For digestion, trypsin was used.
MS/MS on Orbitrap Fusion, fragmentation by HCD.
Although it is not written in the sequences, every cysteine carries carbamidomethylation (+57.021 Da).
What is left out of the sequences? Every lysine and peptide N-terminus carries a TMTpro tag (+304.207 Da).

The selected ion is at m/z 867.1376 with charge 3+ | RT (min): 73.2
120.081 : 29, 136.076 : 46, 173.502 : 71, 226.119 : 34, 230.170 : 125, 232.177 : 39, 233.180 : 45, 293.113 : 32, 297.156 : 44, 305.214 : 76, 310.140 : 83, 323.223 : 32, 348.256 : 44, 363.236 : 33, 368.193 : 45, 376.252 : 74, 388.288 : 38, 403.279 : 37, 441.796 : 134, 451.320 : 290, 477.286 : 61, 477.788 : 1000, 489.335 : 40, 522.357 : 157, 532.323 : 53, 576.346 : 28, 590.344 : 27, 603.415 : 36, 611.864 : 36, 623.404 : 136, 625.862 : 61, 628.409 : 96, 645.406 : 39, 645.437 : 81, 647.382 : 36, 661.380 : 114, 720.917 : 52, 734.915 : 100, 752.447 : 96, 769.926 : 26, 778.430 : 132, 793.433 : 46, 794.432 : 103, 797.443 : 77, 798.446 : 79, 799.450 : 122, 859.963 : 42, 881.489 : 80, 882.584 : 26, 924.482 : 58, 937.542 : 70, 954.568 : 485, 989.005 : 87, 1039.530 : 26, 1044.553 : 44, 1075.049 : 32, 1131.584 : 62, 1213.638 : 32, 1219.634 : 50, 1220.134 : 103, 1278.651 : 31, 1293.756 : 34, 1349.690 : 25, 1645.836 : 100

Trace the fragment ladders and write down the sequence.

The precursor is at m/z 867.1376, its charge is 3+, and its neutral mass is 2598.391 Da.

From the C-terminus, the y series, with water plus one proton (19.018) as its origin:
y1 451.320: +432.302 = K(+304.21)
y2 522.357: +71.037 = A
y3 623.404: +101.047 = T
y4 752.447: +129.043 = E
y5 881.489: +129.042 = E
y6 1044.553: +163.064 = Y
y7 1131.584: +87.031 = S
y8 1278.651: +147.067 = F
y9 1349.690: +71.039 = A
y(n) 1645.836: +296.146 = a stretch of undetermined residues
What is left from the last y ion to MH+: 953.56 = a stretch of undetermined residues

The b-ion series, read from the N-terminus, with a start of 1.007 (one proton):
b1 376.252: +375.245 = A with the terminal +304.21
b2 489.335: +113.083 = L/I
b3 645.437: +156.102 = R
b(n) 954.568: +309.131 = a stretch of undetermined residues

Combined: ALR{309.131}{296.146}AFSYEETAK. These steps give only the mass of each gap. Read L as L or I.

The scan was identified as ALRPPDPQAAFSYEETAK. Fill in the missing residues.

The gap of 309.131 is PPD, calculated 309.132.
The gap of 296.146 is PQA, calculated 296.148.
Calculated mass 2598.394 Da; observed 2598.391 Da.

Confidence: confident, 99%
Marked peaks: 120.081 imm F | 136.076 imm Y | 226.119 internal PQ | 293.113 internal YE | 297.156 internal PQA | 305.214 intact tag | 310.140 internal PPD | 323.223 b3 2+ | 348.256 a1 | 363.236 b4-NH3 2+ | 368.193 internal PQAA | 376.252 b1 | 451.320 y1 | 477.788 b6 2+ | 489.335 b2 | 522.357 y2 | 590.344 b8 2+ | 623.404 y3 | 625.862 b9 2+ | 628.409 b3-NH3 | 645.437 b3 | 661.380 b10 2+ | 734.915 b11 2+ | 752.447 y4 | 778.430 b12 2+ | 859.963 b13 2+ | 881.489 y5 | 924.482 b14 2+ | 937.542 b6-NH3 | 954.568 b6 | 989.005 b15 2+ | 1039.530 b16 2+ | 1044.553 y6 | 1075.049 b17 2+ | 1131.584 y7 | 1278.651 y8 | 1349.690 y9 | 1645.836 y12